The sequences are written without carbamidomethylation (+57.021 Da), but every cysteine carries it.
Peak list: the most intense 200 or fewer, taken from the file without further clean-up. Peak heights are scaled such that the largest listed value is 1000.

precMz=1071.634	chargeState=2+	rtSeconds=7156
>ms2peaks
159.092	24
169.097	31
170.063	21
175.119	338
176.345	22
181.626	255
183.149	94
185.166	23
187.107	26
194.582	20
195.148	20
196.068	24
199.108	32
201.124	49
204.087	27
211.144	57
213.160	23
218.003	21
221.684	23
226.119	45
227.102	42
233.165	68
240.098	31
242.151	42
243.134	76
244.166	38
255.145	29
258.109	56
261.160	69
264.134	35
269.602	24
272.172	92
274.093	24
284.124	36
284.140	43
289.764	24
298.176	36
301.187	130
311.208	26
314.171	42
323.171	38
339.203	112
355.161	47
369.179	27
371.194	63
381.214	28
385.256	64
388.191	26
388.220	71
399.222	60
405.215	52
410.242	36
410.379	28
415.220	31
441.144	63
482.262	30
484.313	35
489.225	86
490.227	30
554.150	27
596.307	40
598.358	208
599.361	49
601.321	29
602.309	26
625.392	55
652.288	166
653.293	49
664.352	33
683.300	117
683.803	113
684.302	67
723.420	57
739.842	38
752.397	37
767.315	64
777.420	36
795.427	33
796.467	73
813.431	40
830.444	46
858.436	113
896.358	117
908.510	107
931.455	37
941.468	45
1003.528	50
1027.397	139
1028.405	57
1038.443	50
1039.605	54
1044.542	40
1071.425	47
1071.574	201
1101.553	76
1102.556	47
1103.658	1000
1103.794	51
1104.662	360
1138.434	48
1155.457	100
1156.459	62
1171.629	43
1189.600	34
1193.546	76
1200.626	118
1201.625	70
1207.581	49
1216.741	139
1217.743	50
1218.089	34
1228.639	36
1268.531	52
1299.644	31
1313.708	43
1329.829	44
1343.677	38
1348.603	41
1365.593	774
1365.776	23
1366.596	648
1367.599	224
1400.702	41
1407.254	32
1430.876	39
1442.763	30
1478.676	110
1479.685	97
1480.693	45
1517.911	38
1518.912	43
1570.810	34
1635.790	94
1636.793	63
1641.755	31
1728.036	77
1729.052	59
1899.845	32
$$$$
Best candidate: DVVTPLSTLLPPIPNSIPLR
How sure: good
Theoretical neutral mass: 2141.2460 Da | Matched intensity: 26% | Bond coverage: 10 of 19 | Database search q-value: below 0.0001 | Species: Cricetulus griseus | Measured neutral mass: 2141.253 Da | Order not shown by the fragments: D1-V3, P5-L6, P11-I13, P14-I17, P18-L19
Assigned peaks: 1103.66 y10+ | 1104.66 y10+ iso1 | 175.12 y1+ | 1216.74 y11+ | 908.51 b9-H2O+ | 1728.04 y16+ | 796.47 y7+ | 385.26 y3+ | 399.22 int TPLS | 1729.05 y16+ iso1 | 625.39 int PLSTLL | 1039.61 b10+ | 1217.74 y11+ iso1 | 1329.83 y12+ | 1518.91 y14+ iso1 | 314.17 b3+ | 813.43 b8+ | 1430.88 y13+ | 1517.91 y14+ | 298.18 int VTP | 795.43 b8-H2O+ | 415.22 b4+ | 187.11 a2+

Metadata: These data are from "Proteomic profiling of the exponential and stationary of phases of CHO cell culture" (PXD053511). The sample under study is from Cricetulus griseus. Conditions of this sample: strain: CHO-K1GS (non-antibody producing); material: cell pellet; medium: CD FortiCHO with 4 mM L-glutamine; treatment: cycloheximide before harvest; dose: 100 µg/ml for 5 min; time: 96 h (exponential phase). Digestion of the proteins employed trypsin. How were the spectra acquired? On Orbitrap Eclipse, using HCD.